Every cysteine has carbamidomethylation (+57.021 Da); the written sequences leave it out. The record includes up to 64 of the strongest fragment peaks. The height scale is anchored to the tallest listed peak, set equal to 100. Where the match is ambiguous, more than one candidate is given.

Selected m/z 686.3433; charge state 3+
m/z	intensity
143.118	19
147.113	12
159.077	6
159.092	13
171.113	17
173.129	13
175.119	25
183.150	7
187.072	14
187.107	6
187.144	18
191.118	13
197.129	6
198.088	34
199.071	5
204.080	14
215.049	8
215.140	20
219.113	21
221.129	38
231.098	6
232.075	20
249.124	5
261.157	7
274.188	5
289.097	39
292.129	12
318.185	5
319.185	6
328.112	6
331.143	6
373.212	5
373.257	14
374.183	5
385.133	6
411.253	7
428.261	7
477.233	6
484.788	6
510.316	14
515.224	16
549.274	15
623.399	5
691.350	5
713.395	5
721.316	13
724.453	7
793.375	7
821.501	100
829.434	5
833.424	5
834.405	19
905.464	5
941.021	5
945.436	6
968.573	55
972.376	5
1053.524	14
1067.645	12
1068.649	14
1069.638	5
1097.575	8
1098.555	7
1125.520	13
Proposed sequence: ACGLGEGDTEVFPTLHVVR [0.99]
Elemental formula: C89H141N25O29S
Precursor error: +1.6 ppm
Cleavages seen: 11 of 18
Protein: Non-lysosomal glucosylceramidase (Gba2, Q69ZF3)
Precursor neutral mass: 2056.008 Da
Labelled peaks:
y_1	175.119
y_2	274.188
y_3	373.257
y_4	510.316
y_5	623.399
y_6	724.453
y_7	821.501
y_7++	411.253
y_8	968.573
y_8++	484.788
y_9	1067.645
b_2	232.075
b_3	289.097
b_10-H2O	972.376
a_2	204.080
internal CGL	331.143
internal TEVF	477.233
y_9 isotope	1068.649

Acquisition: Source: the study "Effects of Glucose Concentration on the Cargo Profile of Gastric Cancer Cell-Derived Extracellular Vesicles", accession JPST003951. The sample was obtained from Mus musculus. Conditions of this sample: strain: GAN-KP gastric cancer cells; material: extracellular vesicles from conditioned medium. The peptides come from proteins digested with trypsin. Measurements were performed with Q Exactive as the instrument.